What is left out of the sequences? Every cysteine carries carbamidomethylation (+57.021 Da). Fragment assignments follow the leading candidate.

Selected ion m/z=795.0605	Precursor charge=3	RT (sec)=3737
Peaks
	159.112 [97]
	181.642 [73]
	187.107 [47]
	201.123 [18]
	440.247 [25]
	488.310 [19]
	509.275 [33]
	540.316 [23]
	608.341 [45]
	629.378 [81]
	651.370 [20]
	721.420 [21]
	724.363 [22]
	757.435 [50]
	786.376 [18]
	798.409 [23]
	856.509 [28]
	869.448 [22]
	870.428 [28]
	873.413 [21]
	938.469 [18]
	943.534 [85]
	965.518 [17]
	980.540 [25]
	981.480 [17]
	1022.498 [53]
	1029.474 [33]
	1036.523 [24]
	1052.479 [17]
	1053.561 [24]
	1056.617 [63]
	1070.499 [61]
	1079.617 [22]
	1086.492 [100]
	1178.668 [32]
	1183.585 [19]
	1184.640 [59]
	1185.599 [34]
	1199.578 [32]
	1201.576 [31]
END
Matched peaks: 1086.492 -> y9, 159.112 -> a2, 1022.498 -> y9-CH4SO, 187.107 -> b2, 608.341 -> b7-H2O, 1029.474 -> y8, 509.275 -> b6-H2O, 1199.578 -> y10, 870.428 -> y15-H2O^2, 1036.523 -> b11-NH3, 1053.561 -> b11, 798.409 -> y6, 869.448 -> y7, 721.420 -> b8-H2O, 651.370 -> y5, 488.310 -> y4
Call: SVSGPVVIAENMIGCAM[Oxidation]YELVK (confidence 0.90)
Formula: C103H171N25O33S3
Error: -1.5 ppm
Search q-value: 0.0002
Species: Saccharomyces cerevisiae
Measured neutral mass: 2382.160 Da
Stretches of unproven order: S1-V2, S3-N11, E19-K22

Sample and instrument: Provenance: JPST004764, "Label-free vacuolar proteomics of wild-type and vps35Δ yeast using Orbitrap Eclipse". Taxon: Saccharomyces cerevisiae. Sample conditions: strain: BY4741; material: isolated vacuoles; genotype: vps35 deletion; time: stationary phase. Protease for the digest: trypsin. Instrument: Orbitrap Eclipse; fragmentation: HCD.